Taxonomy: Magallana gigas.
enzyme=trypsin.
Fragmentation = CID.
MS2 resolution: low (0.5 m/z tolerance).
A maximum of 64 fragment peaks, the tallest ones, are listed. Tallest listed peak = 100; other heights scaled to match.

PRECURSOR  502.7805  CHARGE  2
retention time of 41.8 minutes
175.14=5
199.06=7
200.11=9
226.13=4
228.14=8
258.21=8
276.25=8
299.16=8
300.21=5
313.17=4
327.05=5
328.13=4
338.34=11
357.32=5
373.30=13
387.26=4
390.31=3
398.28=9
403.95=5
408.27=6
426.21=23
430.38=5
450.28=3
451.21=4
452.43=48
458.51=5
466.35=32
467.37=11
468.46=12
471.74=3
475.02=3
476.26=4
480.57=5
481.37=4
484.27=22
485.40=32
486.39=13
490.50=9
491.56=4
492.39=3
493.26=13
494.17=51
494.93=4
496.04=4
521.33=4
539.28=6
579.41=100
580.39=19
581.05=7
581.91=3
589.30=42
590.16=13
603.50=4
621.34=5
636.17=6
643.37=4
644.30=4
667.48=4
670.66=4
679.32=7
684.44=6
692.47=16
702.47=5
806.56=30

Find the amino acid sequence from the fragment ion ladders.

Precursor (2+) at m/z 502.7805: neutral mass 1003.546 Da.

The y series is read from the C-terminus and starts from water plus a proton (19.018):
y1 175.14: +156.12 = R
y2 338.34: +163.20 = Y
y3 466.35: +128.01 = K/Q
y4 579.41: +113.06 = L/I
y5 692.47: +113.06 = L/I
y6 806.56: +114.09 = N
Gap from the last y ion to MH+: 197.99 = tentatively P + T, or V + V, order unknown

From the N-terminus, the b series, with one proton (1.007) as its origin:
b 313.17: +312.16 = possibly R + R
b 426.21: +113.04 = L/I
b 667.48: +241.27 = tentatively K/Q + L/I, order unknown
End of the b ladder to MH+ - H2O: 319.06 = tentatively R + Y, order unknown

Putting the steps together: [gap 197.99]NLL(K/Q)YR. This is not a full sequence. Any L could be I.

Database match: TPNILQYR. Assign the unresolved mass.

- TP: calculated 198.100, observed 197.99
The peptide's calculated mass is 1003.545 Da.

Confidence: 99%
Ion assignments:
- 175.14: y1
- 313.17: b3
- 338.34: y2
- 398.28: a4
- 408.27: b4-H2O
- 426.21: b4
- 452.43: y7²⁺
- 466.35: y3
- 467.37: y3+i
- 494.17: precursor-H2O²⁺
- 521.33: b5-H2O
- 579.41: y4
- 580.39: y4+i
- 667.48: b6
- 692.47: y5
- 806.56: y6